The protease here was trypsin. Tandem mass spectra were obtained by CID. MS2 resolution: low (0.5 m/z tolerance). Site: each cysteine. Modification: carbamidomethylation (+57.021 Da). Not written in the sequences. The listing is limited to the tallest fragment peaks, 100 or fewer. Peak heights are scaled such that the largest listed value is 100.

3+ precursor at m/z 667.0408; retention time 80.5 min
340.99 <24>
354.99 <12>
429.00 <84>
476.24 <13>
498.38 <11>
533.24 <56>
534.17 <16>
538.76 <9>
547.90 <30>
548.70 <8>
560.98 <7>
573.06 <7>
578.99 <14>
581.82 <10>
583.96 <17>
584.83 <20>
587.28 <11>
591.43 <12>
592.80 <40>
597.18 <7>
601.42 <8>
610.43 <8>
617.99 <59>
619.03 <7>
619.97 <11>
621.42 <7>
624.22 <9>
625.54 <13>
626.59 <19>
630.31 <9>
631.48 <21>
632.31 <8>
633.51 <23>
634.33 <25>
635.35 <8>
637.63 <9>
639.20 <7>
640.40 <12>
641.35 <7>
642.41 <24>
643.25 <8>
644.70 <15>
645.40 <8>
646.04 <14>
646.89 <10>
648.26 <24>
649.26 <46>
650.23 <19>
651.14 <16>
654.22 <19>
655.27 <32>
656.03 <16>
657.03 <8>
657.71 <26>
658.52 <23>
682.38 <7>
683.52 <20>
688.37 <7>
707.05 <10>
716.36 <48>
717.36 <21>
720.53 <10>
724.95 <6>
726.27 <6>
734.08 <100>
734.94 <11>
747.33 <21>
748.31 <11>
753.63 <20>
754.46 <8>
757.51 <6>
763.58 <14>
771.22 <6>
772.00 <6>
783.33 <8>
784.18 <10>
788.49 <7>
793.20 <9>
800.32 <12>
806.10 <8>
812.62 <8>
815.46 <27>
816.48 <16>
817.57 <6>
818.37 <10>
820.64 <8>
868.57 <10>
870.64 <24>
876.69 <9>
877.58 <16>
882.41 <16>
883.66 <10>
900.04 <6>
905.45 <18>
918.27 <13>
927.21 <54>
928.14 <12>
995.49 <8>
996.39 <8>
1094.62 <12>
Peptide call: LQELNNAVLVSALTGDLTK (90%)
Molecular formula: C87H151N23O30; Monoisotopic mass: 1998.0997 Da; Precursor mass error: +0.4 ppm; Intensity explained: 32%; Cleavages seen: 11 of 18; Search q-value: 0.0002; Observed mass: 1998.101 Da
Fragment assignments: 734.08 (b14++); 617.99 (b12-H2O++); 533.24 (y5); 927.21 (b18++); 547.90 (b10++); 634.33 (y6); 747.33 (y7); 683.52 (b13++); 905.45 (y9); 882.41 (b8); 534.17 (y5 isotope); 476.24 (y4); 591.43 (b11++); 1094.62 (b10); 748.31 (y7 isotope); 498.38 (b9++); 818.37 (y8); 876.69 (b17++); 995.49 (b9); 635.35 (y6 isotope); 806.10 (y16-H2O++); 783.33 (b7); 724.95 (b14-H2O++)